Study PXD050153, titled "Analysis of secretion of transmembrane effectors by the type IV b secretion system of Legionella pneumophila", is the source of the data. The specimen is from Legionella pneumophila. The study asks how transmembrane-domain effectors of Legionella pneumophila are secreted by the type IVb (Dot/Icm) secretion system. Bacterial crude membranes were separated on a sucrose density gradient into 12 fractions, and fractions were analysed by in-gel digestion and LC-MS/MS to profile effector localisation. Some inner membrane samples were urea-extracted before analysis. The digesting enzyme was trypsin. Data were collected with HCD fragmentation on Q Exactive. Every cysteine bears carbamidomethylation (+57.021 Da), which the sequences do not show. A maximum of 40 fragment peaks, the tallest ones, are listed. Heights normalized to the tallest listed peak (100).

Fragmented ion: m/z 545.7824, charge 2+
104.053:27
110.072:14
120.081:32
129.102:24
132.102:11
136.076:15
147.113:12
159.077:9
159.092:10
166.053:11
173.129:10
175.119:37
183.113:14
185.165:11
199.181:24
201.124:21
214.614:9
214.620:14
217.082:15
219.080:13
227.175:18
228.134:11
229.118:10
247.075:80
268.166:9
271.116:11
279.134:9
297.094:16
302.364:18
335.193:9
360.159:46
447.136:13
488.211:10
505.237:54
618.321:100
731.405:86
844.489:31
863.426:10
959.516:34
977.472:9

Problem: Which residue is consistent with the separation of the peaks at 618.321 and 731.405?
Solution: Spacing 113.084 -> leucine or isoleucine (L/I), residue mass 113.084.

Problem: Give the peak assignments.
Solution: 104.053 immonium M, 175.119 y1+, 199.181 int(IL-CO), 201.124 int(DI-CO), 217.082 int(SE), 219.080 a2+, 227.175 int(IL), 228.134 int(IN), 229.118 int(DI), 247.075 b2+, 360.159 b3+, 488.211 y4-NH3+, 505.237 y4+, 618.321 y5+, 731.405 y6+, 844.489 y7+, 959.516 y8+

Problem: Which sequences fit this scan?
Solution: MDILINSER, 99%

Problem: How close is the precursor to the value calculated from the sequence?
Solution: Calculation gives m/z 545.7817, hence an error of +1.3 ppm.

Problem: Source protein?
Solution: Elongation factor 4 (lepA, Q5ZUD2), residues 495 to 503.